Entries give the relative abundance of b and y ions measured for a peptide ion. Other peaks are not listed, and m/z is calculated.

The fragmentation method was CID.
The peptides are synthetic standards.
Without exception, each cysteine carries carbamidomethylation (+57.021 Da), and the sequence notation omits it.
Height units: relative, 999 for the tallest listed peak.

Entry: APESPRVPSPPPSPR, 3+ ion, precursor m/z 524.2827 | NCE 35
- 169.097 | 43 "b2"
- 277.158 | 87 "y5^2"
- 298.140 | 43 "b3"
- 325.685 | 391 "y6^2"
- 369.201 | 14 "y7^2"
- 385.172 | 43 "b4"
- 417.727 | 58 "y8^2"
- 456.257 | 203 "y4"
- 461.243 | 101 "b9^2"
- 509.769 | 72 "b10^2"
- 553.309 | 232 "y5"
- 558.296 | 72 "b11^2"
- 593.838 | 463 "y11^2"
- 637.354 | 376 "y12^2"
- 638.326 | 319 "b6"
- 650.362 | 116 "y6"
- 701.875 | 999 "y13^2"
- 737.394 | 72 "y7"
- 750.402 | 72 "y14^2"
- 921.479 | 174 "b9"

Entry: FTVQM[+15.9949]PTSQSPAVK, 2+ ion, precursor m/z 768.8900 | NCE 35
- 249.123 | 20 "b2"
- 414.271 | 120 "y4"
- 457.751 | 70 "y9^2"
- 476.250 | 60 "b4"
- 501.303 | 120 "y5"
- 531.268 | 50 "y10^2"
- 595.298 | 200 "y11^2"
- 623.286 | 210 "b5"
- 629.362 | 40 "y6"
- 644.832 | 200 "y12^2"
- 716.394 | 70 "y7"
- 817.441 | 30 "y8"
- 821.386 | 20 "b7"
- 908.418 | 10 "b8"
- 914.494 | 999 "y9"
- 1036.477 | 50 "b9"
- 1061.530 | 320 "y10"
- 1123.509 | 70 "b10"
- 1189.588 | 60 "y11"
- 1288.657 | 20 "y12"
- 1291.599 | 20 "b12"
- 1390.667 | 70 "b13"

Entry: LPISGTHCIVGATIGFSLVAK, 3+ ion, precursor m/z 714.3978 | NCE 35
- 218.150 | 29 "y2"
- 317.218 | 43 "y3"
- 324.228 | 14 "b3"
- 353.698 | 14 "b7^2"
- 411.260 | 29 "b4"
- 417.758 | 29 "y8^2"
- 430.302 | 86 "y4"
- 433.713 | 200 "b8^2"
- 468.282 | 43 "b5"
- 490.255 | 185 "b9^2"
- 503.800 | 29 "y10^2"
- 517.334 | 143 "y5"
- 532.311 | 14 "y11^2"
- 539.789 | 485 "b10^2"
- 568.300 | 157 "b11^2"
- 569.329 | 57 "b6"
- 581.845 | 71 "y12^2"
- 603.819 | 157 "b12^2"
- 638.387 | 86 "y13^2"
- 654.342 | 471 "b13^2"
- 664.403 | 400 "y6"
- 706.388 | 86 "b7"
- 721.424 | 999 "y7"
- 739.395 | 243 "b15^2"
- 812.929 | 43 "b16^2"
- 834.508 | 457 "y8"
- 837.456 | 14 "y16^2"
- 856.445 | 157 "b17^2"
- 866.419 | 143 "b8"
- 909.483 | 143 "y18^2"
- 912.987 | 128 "b18^2"
- 935.556 | 314 "y9"
- 962.522 | 243 "b19^2"
- 966.025 | 185 "y19^2"
- 979.503 | 128 "b9"
- 998.040 | 57 "b20^2"
- 1006.593 | 86 "y10"
- 1014.551 | 57 "y20^2"
- 1063.615 | 371 "y11"
- 1078.571 | 114 "b10"
- 1135.593 | 43 "b11"
- 1162.683 | 100 "y12"
- 1206.630 | 43 "b12"
- 1307.678 | 29 "b13"

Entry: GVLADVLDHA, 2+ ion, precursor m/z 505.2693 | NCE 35
- 157.097 | 80 "b2"
- 227.114 | 40 "y2"
- 270.181 | 360 "b3"
- 341.218 | 280 "b4"
- 342.141 | 320 "y3"
- 370.682 | 20 "y7^2"
- 427.224 | 999 "y8^2"
- 455.225 | 420 "y4"
- 456.245 | 270 "b5"
- 460.745 | 739 "b9^2"
- 476.759 | 50 "y9^2"
- 554.293 | 200 "y5"
- 555.314 | 370 "b6"
- 668.398 | 250 "b7"
- 669.320 | 809 "y6"
- 740.357 | 809 "y7"
- 783.425 | 50 "b8"
- 853.441 | 639 "y8"
- 920.484 | 50 "b9"

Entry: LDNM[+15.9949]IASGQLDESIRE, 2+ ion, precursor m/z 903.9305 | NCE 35
- 304.162 | 120 "y2"
- 343.161 | 20 "b3"
- 417.246 | 60 "y3"
- 490.197 | 120 "b4"
- 504.278 | 260 "y4"
- 603.281 | 130 "b5"
- 633.320 | 260 "y5"
- 674.318 | 110 "b6"
- 732.854 | 20 "y13^2"
- 748.347 | 400 "y6"
- 761.350 | 60 "b7"
- 789.875 | 180 "y14^2"
- 818.371 | 30 "b8"
- 830.404 | 330 "b15^2"
- 847.388 | 20 "y15^2"
- 861.431 | 330 "y7"
- 946.430 | 100 "b9"
- 989.490 | 130 "y8"
- 1046.511 | 549 "y9"
- 1059.514 | 140 "b10"
- 1133.543 | 939 "y10"
- 1174.541 | 130 "b11"
- 1204.580 | 999 "y11"
- 1303.583 | 120 "b12"
- 1317.664 | 190 "y12"
- 1390.615 | 40 "b13"
- 1464.700 | 30 "y13"
- 1503.700 | 80 "b14"

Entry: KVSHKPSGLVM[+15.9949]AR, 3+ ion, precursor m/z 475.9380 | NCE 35
- 175.119 | 74 "y1"
- 197.099 | 21 "y3^2"
- 228.171 | 32 "b2"
- 246.156 | 32 "y2"
- 290.682 | 32 "b5^2"
- 303.176 | 21 "y5^2"
- 331.686 | 21 "y6^2"
- 339.208 | 21 "b6^2"
- 375.202 | 11 "y7^2"
- 382.724 | 42 "b7^2"
- 393.191 | 85 "y3"
- 411.235 | 42 "b8^2"
- 423.729 | 404 "y8^2"
- 452.262 | 223 "b4"
- 467.777 | 351 "b9^2"
- 487.776 | 106 "y9^2"
- 492.260 | 128 "y4"
- 517.311 | 64 "b10^2"
- 556.306 | 149 "y10^2"
- 580.357 | 244 "b5"
- 590.829 | 159 "b11^2"
- 599.822 | 531 "y11^2"
- 605.344 | 74 "y5"
- 626.348 | 128 "b12^2"
- 649.356 | 999 "y12^2"
- 662.365 | 117 "y6"
- 749.397 | 64 "y7"
- 821.463 | 11 "b8"
- 846.450 | 319 "y8"
- 974.545 | 32 "y9"

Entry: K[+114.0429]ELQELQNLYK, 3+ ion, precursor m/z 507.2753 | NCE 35
- 147.113 | 40 "y1"
- 186.598 | 20 "b2^2"
- 307.169 | 100 "b4^2"
- 310.176 | 280 "y2"
- 333.184 | 90 "y5^2"
- 371.690 | 170 "b5^2"
- 372.188 | 130 "b2"
- 389.727 | 150 "y6^2"
- 423.260 | 70 "y3"
- 428.232 | 689 "b6^2"
- 454.248 | 100 "y7^2"
- 485.272 | 240 "b3"
- 492.261 | 679 "b7^2"
- 518.277 | 20 "y8^2"
- 537.303 | 330 "y4"
- 549.283 | 80 "b8^2"
- 574.819 | 50 "y9^2"
- 605.825 | 519 "b9^2"
- 613.330 | 180 "b4"
- 639.340 | 70 "y10^2"
- 665.362 | 999 "y5"
- 687.357 | 320 "b10^2"
- 742.373 | 310 "b5"
- 778.446 | 110 "y6"
- 855.457 | 40 "b6"
- 907.488 | 90 "y7"